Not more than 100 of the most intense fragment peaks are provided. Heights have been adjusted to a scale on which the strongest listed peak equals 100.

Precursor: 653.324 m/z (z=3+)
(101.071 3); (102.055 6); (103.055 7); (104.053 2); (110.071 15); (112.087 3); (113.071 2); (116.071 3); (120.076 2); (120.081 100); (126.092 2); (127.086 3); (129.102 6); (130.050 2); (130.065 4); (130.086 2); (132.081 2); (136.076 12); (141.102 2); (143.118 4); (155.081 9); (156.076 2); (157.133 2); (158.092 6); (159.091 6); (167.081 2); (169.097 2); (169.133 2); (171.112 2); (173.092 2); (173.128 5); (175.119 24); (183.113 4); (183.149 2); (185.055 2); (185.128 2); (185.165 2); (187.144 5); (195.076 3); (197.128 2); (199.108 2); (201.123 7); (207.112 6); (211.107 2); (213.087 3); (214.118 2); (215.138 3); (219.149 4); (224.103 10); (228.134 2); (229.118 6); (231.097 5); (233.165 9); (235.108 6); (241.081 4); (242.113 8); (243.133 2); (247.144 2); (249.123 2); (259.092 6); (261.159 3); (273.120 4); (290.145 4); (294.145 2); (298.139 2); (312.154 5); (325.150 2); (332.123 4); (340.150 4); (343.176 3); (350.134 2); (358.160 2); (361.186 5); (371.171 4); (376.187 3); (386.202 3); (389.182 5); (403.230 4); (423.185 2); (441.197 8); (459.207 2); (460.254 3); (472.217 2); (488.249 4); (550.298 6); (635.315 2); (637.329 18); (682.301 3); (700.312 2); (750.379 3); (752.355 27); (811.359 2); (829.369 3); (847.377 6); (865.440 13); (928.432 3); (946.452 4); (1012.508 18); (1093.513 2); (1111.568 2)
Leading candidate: EEVTPGSFVFLDSFIDR (0.99)
PTMs: none
Formula: C90H132N20O29
Calculated monoisotopic mass: 1956.9469 Da
Explained intensity: 73%
Bond coverage: 13 of 16
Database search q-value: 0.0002
Source protein: S-methyl-5'-thioadenosine phosphorylase (Bm1716, A0A0K0J2R9)
Organism: Brugia malayi
Matched peaks: 175.12 y1 | 290.15 y2 | 403.23 y3 | 550.30 y4 | 637.33 y5 | 752.36 y6 | 865.44 y7 | 1012.51 y8 | 1111.57 y9 | 750.38 y13^2+ | 259.09 b2 | 358.16 b3 | 459.21 b4 | 700.31 b7 | 847.38 b8 | 946.45 b9 | 1093.51 b10 | 158.09 y1-NH3 | 273.12 y2-NH3 | 386.20 y3-NH3 | 241.08 b2-H2O | 340.15 b3-H2O | 441.20 b4-H2O | 682.30 b7-H2O | 829.37 b8-H2O | 928.43 b9-H2O | 102.06 a1 | 231.10 a2 | 127.09 PG-CO internal | 155.08 PG internal | 171.11 TP-CO internal | 173.13 VT-CO internal | 183.11 VT-H2O internal | 199.11 TP internal | 201.12 VT internal | 207.11 SF-CO internal | 211.11 EV-H2O internal | 219.15 FV-CO internal | 224.10 PGS-H2O internal | 229.12 EV internal | 233.17 FL-CO internal | 235.11 SF internal | 242.11 PGS internal | 247.14 FV internal | 261.16 FL internal | 332.12 DSF-H2O internal | 350.13 DSF internal | 376.19 FLD internal | 389.18 PGSF internal | 488.25 PGSFV internal | 635.32 PGSFVF internal | 112.09 imm(R-NH3) | 120.08 imm(F)

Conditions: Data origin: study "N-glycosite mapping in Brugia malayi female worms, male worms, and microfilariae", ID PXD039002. Taxon: Brugia malayi. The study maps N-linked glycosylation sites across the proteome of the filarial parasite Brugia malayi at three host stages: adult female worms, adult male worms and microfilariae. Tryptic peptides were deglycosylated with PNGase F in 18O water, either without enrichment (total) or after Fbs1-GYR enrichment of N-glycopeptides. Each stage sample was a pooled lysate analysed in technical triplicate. Experimental condition: material: microfilariae; time: microfilariae; treatment: PNGase F deglycosylation in 18O water; extract: total tryptic peptides (no enrichment). Digestion enzyme: trypsin. Mass spectrometer: Q Exactive. Fragmentation method: HCD.